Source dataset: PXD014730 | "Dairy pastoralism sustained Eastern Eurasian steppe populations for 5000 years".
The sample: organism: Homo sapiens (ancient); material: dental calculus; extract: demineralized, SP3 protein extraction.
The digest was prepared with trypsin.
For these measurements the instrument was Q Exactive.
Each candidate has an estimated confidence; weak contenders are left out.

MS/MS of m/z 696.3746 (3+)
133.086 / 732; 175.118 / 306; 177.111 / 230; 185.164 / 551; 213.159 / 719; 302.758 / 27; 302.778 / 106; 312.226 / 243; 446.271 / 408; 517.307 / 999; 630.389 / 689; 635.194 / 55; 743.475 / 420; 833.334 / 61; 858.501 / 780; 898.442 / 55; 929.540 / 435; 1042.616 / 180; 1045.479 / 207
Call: VLVVDDEQM[+15.9949]LADLLASALR (0.99)
Modified residues: oxidation on M9
Calculated mass: 2086.0980 Da
Share of listed intensity explained: 83%
Cleavages seen: 11 of 18
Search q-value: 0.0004
Order not fixed by the main ion series: V1-L2, V4-Q8, S16-L18
Peak labels:
mz,ion
175.118,y1
446.271,y4
517.307,y5
630.389,y6
743.475,y7
858.501,y8
929.540,y9
1042.616,y10
213.159,b2
312.226,b3
898.442,b8
1045.479,b9
185.164,a2